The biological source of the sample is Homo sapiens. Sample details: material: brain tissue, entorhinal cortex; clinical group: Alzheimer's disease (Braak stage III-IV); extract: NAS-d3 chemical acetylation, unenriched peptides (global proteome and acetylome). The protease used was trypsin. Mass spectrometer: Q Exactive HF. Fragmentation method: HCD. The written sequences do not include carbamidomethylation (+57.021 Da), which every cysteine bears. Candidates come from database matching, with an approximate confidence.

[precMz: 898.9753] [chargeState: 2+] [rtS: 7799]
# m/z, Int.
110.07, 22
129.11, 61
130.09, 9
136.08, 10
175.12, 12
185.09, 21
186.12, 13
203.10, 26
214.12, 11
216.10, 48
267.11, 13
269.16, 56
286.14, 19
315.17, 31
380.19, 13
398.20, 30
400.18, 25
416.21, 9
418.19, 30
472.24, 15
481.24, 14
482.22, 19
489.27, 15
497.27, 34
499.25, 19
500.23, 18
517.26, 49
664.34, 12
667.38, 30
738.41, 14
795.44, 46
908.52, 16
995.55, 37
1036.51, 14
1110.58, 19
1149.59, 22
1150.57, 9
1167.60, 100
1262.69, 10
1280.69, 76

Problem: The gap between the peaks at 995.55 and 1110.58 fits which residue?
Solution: The spacing of 115.03 matches aspartate (D), whose residue mass is 115.03.

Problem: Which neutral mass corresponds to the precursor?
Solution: 1795.936 Da, i.e. (m/z − 1.00728) × 2.

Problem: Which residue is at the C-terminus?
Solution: The residue is leucine or isoleucine (L/I).

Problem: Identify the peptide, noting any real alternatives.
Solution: TTTNVLGDSLGAGIVEHL (0.99)

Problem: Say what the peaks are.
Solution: 269.16 is y2+ +HL, 398.20 is y3+ +E, 497.27 is y4+ +V, 667.38 is y6+ +GI, 738.41 is y7+ +A, 795.44 is y8+ +G, 908.52 is y9+ +L, 995.55 is y10+ +S, 1110.58 is y11+ +D, 1167.60 is y12+ +G, 1280.69 is y13+ +L, 203.10 is b2+ +TT, 418.19 is b4+ +TN, 517.26 is b5+ +V, 380.19 is y3-H2O+, 1149.59 is y12-H2O+, 1262.69 is y13-H2O+, 185.09 is b2-H2O+, 286.14 is b3-H2O+, 400.18 is b4-H2O+, 499.25 is b5-H2O+, 500.23 is b5-NH3+, 489.27 is a5+, 186.12 is int. NV-CO, 214.12 is int. NV, 216.10 is int. TN, 267.11 is int. EH, 315.17 is int. TNV, 110.07 is immonium H

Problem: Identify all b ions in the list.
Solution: b2, b4 and b5.